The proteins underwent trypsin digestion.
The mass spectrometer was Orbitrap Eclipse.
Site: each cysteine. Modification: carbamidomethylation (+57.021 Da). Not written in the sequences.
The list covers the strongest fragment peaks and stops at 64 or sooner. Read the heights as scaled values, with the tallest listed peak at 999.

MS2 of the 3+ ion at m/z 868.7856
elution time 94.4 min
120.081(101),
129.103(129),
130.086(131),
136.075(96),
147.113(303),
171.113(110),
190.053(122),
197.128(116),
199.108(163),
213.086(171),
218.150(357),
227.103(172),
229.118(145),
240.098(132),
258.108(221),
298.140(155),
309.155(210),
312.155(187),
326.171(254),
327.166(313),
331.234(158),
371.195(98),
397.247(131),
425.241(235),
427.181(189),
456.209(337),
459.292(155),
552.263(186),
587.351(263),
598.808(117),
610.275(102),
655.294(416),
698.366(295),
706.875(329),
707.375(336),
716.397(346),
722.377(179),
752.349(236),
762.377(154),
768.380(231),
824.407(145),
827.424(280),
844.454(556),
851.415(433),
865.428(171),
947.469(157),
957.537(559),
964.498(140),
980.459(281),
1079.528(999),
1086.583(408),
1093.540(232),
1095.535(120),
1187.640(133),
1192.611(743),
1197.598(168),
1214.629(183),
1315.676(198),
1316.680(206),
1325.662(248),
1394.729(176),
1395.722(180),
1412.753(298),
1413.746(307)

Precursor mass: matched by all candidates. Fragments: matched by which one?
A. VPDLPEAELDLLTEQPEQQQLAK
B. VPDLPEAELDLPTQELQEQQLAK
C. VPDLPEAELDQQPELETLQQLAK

B. For the b and y ions, the match counts are 16 for A, 21 for B and 12 for C.

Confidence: high, 99%
Fragment annotation: y(1) = 147.113, y(2) = 218.150, y(3) = 331.234, y(4) = 459.292, y(5) = 587.351, y(6) = 716.397, y(7) = 844.454, y(8) = 957.537, y(9) = 1086.583, y(10) = 1214.629, y(11) = 1315.676, y(12) = 1412.753, y(12)++ = 706.875, b(2) = 197.128, b(3) = 312.155, b(4) = 425.241, b(7) = 722.377, b(8) = 851.415, b(9) = 964.498, b(10) = 1079.528, b(11) = 1192.611, y(1)-H2O = 129.103, y(1)-NH3 = 130.086, y(7)-NH3 = 827.424, y(12)-H2O = 1394.729, y(12)-NH3 = 1395.722, y(12)-NH3++ = 698.366, a(4) = 397.247, int PT-CO = 171.113, int PT = 199.108, int PD = 213.086, int PE = 227.103, int DL = 229.118, int QE-H2O = 240.098, int QE = 258.108, int PEA = 298.140, int PTQ-H2O = 309.155, int PDL = 326.171, int PTQ = 327.166, int QEL = 371.195, int PEAE = 427.181, int PTQE = 456.209, int PDLPE = 552.263, int PEAELD = 655.294, y(12)++ iso1 = 707.375, y(11) iso1 = 1316.680, y(12) iso1 = 1413.746